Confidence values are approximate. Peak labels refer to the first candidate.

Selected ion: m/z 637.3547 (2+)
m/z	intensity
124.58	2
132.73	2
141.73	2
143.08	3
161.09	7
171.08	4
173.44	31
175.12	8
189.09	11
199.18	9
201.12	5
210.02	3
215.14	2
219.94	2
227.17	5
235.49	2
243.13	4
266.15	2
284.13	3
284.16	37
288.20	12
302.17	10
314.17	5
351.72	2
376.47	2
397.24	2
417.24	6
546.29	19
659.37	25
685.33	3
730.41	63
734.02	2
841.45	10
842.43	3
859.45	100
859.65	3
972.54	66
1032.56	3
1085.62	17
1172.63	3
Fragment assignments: y1 +R at 175.12 | y2 +L at 288.20 | y3 +E at 417.24 | y4 +E at 546.29 | y5 +L at 659.37 | y6 +A at 730.41 | y7 +E at 859.45 | y8 +L at 972.54 | y9 +L at 1085.62 | b2 +TS at 189.09 | b3 +L at 302.17 | y7-H2O at 841.45 | y7-NH3 at 842.43 | b2-H2O at 171.08 | b3-H2O at 284.16 | b4-H2O at 397.24 | a2 at 161.09 | int(LL-CO) at 199.18 | int(SL) at 201.12 | int(LE-CO) at 215.14 | int(LL) at 227.17 | int(LE) at 243.13 | int(LEA) at 314.17
Suggested sequence: TSLLEALEELR (prob. 0.99)
Mods: none | Chemical formula: C55H96N14O20 | Mass error: +1.8 ppm | Matched intensity: 86% | Protein: Coiled-coil domain-containing protein 73 (Ccdc73, Q8CDM4) | Taxon: Mus musculus | Measured neutral mass: 1272.695 Da | Residues the ladder does not order: T1-S2

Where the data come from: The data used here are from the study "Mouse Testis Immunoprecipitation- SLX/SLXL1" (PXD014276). The sample was sourced from Mus musculus. Testis lysate IP with SLX/SLXL1 antibody on protein A Dynabeads, on-bead trypsin digestion, C18 desalting, nano LC (C18 50 cm, 180 min gradient), Orbitrap Fusion, data-dependent CID. Conditions of this sample: material: testis lysate; treatment: SLX/SLXL1 antibody immunoprecipitation. The proteins had been digested by trypsin. Fragmentation used: HCD.